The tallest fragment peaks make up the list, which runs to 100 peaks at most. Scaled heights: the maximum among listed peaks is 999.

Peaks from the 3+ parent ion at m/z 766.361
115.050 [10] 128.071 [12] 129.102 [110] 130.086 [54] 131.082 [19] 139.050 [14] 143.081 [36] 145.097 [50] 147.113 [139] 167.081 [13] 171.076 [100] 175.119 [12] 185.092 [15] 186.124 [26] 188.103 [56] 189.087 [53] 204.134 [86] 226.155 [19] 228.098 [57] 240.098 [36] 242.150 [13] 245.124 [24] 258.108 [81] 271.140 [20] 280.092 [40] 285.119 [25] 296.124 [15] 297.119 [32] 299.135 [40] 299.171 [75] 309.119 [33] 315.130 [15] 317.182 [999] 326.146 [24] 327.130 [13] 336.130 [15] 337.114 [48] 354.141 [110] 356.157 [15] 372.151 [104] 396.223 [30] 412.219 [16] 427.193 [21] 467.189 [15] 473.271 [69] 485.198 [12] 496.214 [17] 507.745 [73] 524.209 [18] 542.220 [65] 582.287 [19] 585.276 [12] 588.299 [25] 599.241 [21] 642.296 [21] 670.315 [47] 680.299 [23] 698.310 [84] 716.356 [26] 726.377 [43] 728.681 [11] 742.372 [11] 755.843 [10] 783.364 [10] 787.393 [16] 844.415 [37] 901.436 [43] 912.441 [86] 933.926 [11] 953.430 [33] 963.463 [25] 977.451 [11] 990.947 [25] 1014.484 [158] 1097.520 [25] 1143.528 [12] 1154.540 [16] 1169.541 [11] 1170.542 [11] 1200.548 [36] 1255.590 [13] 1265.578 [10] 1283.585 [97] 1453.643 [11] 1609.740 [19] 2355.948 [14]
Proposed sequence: GGP[Oxidation]GSP[Oxidation]GP[Oxidation]KGEKGEP[Oxidation]GGAGADGVP[Oxidation]GK (75%)
Neutral mass: 2296.061 Da
Fragment matches: y3 = 317.182 | y12 = 1014.484 | y1 = 147.113 | y1-H2O = 129.102 | b5-H2O = 354.141 | b5 = 372.151 | internal GP[Oxidation] = 171.076 | b14 = 1283.585 | y2 = 204.134 | internal P[Oxidation]GS = 258.108 | y3-H2O = 299.171 | y12++ = 507.745 | y5 = 473.271 | b7 = 542.220 | b3 = 228.098 | y1-NH3 = 130.086 | y11 = 901.436 | internal P[Oxidation]GGA = 299.135 | y10 = 844.415 | internal GP[Oxidation]-CO = 143.081 | y14 = 1200.548 | internal P[Oxidation]GS-H2O = 240.098 | y2-H2O = 186.124 | y8 = 716.356 | b23++ = 990.947 | b4 = 285.119 | y21++ = 963.463 | y6 = 588.299 | b12 = 1097.520 | internal P[Oxidation]GGAGA = 427.193 | b14++ = 642.296 | b7-H2O = 524.209 | internal P[Oxidation]GP[Oxidation]K = 412.219 | y9 = 787.393 | b13 = 1154.540 | internal P[Oxidation]GGAG = 356.157 | internal GP[Oxidation]GS = 315.130 | b6-H2O = 467.189 | a14 = 1255.590 | internal P[Oxidation]K = 242.150 | b6 = 485.198 | y13 = 1143.528 | b16 = 1453.643 | b14-H2O = 1265.578 | b17++ = 755.843 | b9 = 783.364 | b2 = 115.050

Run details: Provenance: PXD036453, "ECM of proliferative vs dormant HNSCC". Species in the dataset: Homo sapiens and Mus musculus. Experimental condition: strain: HEp3; material: tumor xenograft; health: head and neck squamous cell carcinoma; tumor state: proliferative; extract: decellularized ECM-enriched insoluble fraction. Digestion of the proteins employed trypsin. Instrument for these spectra: LTQ Orbitrap Velos.